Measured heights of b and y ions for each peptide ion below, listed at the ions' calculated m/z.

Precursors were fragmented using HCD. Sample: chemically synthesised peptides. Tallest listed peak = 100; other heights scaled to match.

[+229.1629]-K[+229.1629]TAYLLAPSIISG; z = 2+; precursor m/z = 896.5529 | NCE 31
163.07 1 y2
276.16 2 y3
573.32 12 y6
574.88 40 b6++
587.43 2 b1
610.39 100 b7++
644.36 3 y7
658.92 3 b8++
702.44 37 b9++
758.98 12 b10++
815.52 9 b11++
859.04 3 b12++
922.58 4 b4
1035.66 7 b5
1148.74 14 b6
1219.78 27 b7
1403.87 1 b9

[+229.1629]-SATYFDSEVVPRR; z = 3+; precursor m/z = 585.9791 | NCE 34
175.12 27 y1
214.64 11 y3++
264.17 7 y4++
313.71 20 y5++
317.20 3 b1
331.22 1 y2
378.23 3 y6++
388.24 6 b2
421.75 100 y7++
428.27 27 y3
479.26 6 y8++
489.29 23 b3
527.34 10 y4
552.79 4 y9++
626.41 9 y5
652.35 42 b4
684.85 3 y11++
720.37 5 y12++
755.45 3 y6
791.41 10 b12++
799.42 14 b5
842.48 5 y7
914.45 34 b6
957.51 3 y8
1001.48 4 b7
1104.58 1 y9
1130.52 9 b8
1229.59 2 b9

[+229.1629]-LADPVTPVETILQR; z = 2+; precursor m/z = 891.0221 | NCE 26
175.12 4 y1
343.25 10 b1
414.29 9 b2
416.26 1 y3
529.32 100 b3
630.39 4 y5
725.44 5 b5
826.49 8 b6
955.56 7 y8
1022.61 1 b8
1056.60 4 y9
1151.65 3 b9
1252.73 85 y11
1365.78 1 b11
1367.75 6 y12
1438.79 8 y13
1478.87 1 b12
1606.93 2 b13

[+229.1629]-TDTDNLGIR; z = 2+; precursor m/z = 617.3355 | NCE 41
175.12 100 y1
288.20 7 y2
331.22 8 b1
345.22 6 y3
446.24 25 b2
458.31 3 y4
547.29 7 b3
572.35 40 y5
662.32 27 b4
687.38 3 y6
776.36 25 b5
788.43 13 y7
889.45 3 b6
903.45 5 y8
946.47 8 b7

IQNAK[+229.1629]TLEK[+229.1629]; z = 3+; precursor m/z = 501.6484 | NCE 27
242.15 24 b2
356.19 5 b3
376.28 13 y1
392.75 12 b5++
427.23 2 b4
443.27 6 b6++
499.81 8 b7++
505.32 51 y2
538.86 17 y5++
564.33 2 b8++
574.38 15 y6++
618.40 13 y3
631.40 100 y7++
695.43 6 y8++
719.45 22 y4

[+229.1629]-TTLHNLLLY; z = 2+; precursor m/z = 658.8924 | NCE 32
295.17 2 y2
341.71 19 b4++
398.73 100 b5++
432.27 2 b2
455.27 78 b6++
511.81 18 b7++
545.35 11 b3
568.36 2 b8++
682.41 7 b4
796.45 4 b5
909.54 3 b6
1022.62 2 b7

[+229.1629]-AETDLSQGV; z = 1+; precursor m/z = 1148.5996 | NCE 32
301.21 14 b1
303.17 2 y3
430.25 22 b2
531.30 12 b3
646.32 100 b4
759.41 37 b5
846.44 28 b6
974.50 22 b7
1031.52 9 b8